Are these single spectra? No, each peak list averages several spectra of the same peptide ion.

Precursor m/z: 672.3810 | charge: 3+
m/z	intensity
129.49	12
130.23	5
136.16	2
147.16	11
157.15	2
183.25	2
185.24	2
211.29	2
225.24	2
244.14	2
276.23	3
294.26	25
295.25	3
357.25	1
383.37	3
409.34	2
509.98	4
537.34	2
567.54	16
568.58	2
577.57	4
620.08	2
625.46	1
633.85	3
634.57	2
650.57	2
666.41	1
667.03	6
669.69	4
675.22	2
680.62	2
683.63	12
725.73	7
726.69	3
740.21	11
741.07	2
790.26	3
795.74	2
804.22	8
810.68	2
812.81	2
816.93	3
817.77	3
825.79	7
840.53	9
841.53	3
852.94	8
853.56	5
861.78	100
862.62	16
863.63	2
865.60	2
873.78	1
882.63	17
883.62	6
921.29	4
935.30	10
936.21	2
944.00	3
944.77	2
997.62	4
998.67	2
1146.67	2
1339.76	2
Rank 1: RILPSLSDDRLVIQDFK (prob. 99%)
Modified residues: none
Elemental formula: C90H151N25O27
Monoisotopic mass: 2014.1211 Da
Intensity explained: 68%
Cleavages seen: 9 of 16
Peak assignments:
129.49	12	?
130.23	5	y1-NH3
136.16	2	?
147.16	11	y1
157.15	2	?
183.25	2	?
185.24	2	?
211.29	2	?
225.24	2	?
244.14	2	?
276.23	3	y2-H2O
294.26	25	y2
295.25	3	?
357.25	1	?
383.37	3	b3
409.34	2	y3
509.98	4	y8²⁺
537.34	2	y4
567.54	16	y9²⁺ or b5
568.58	2	?
577.57	4	b10²⁺
620.08	2	?
625.46	1	?
633.85	3	?
634.57	2	?
650.57	2	?
666.41	1	?
667.03	6	?
669.69	4	?
675.22	2	?
680.62	2	?
683.63	12	b12²⁺
725.73	7	?
726.69	3	?
740.21	11	b13²⁺
741.07	2	?
790.26	3	?
795.74	2	?
804.22	8	b14²⁺
810.68	2	?
812.81	2	?
816.93	3	y14²⁺
817.77	3	?
825.79	7	?
840.53	9	?
841.53	3	?
852.94	8	?
853.56	5	?
861.78	100	b15²⁺
862.62	16	y7
863.63	2	y7 isotope
865.60	2	?
873.78	1	?
882.63	17	b8
883.62	6	b8 isotope
921.29	4	y16-H2O²⁺
935.30	10	b16²⁺
936.21	2	?
944.00	3	?
944.77	2	?
997.62	4	b9
998.67	2	b9 isotope
1146.67	2	?
1339.76	2	?

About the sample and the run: Organism of origin: Zea mays. The peptide ions were fragmented by HCD. MS2 resolution: low (0.5 m/z tolerance).